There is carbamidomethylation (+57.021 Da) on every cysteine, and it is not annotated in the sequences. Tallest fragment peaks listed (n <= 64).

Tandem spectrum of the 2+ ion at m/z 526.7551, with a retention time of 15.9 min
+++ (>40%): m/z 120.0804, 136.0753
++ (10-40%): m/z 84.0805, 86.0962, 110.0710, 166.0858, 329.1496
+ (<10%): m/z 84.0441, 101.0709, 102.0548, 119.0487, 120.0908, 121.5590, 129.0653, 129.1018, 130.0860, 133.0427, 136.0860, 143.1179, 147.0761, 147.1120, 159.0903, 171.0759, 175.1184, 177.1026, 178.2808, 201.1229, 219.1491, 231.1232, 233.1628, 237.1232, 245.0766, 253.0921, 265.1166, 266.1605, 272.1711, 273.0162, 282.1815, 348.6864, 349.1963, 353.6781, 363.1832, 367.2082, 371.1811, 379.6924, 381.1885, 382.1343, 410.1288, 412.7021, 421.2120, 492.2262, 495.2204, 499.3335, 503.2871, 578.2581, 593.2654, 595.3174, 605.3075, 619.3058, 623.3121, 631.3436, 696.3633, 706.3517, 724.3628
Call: KHDELTYF
Probability: 0.95
Theoretical neutral mass: 1051.4975 Da
Backbone bonds with an ion: 5 of 7
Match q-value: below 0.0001
Termini: one end was not made by the enzyme
Residues whose order the peaks leave open: K1-H2, E4-L5
Assigned peaks: y(1) = 166.0858, y(2) = 329.1496, b(2) = 266.1605, b(3) = 381.1885, b(5) = 623.3121, b(6) = 724.3628, b(5)-H2O = 605.3075, b(6)-H2O = 706.3517, b(6)-H2O^2 = 353.6781, a(5) = 595.3174, a(6) = 696.3633, int TY-CO = 237.1232, int DE = 245.0766, int HD = 253.0921, int TY = 265.1166, int HDE = 382.1343, int HDEL = 495.2204, imm. E-H2O = 84.0441, imm. K-NH3 = 84.0805, imm. L/I = 86.0962, imm. E = 102.0548, imm. H = 110.0710, imm. F = 120.0804, imm. Y = 136.0753

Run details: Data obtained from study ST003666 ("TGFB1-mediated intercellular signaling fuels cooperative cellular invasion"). The sample originates from Homo sapiens. The sample: material: conditioned medium; strain: follower subpopulation. Digested with trypsin. Mass spectrometer: Thermo Orbitrap Fusion Lumos Tribrid. Fragmentation method: HCD.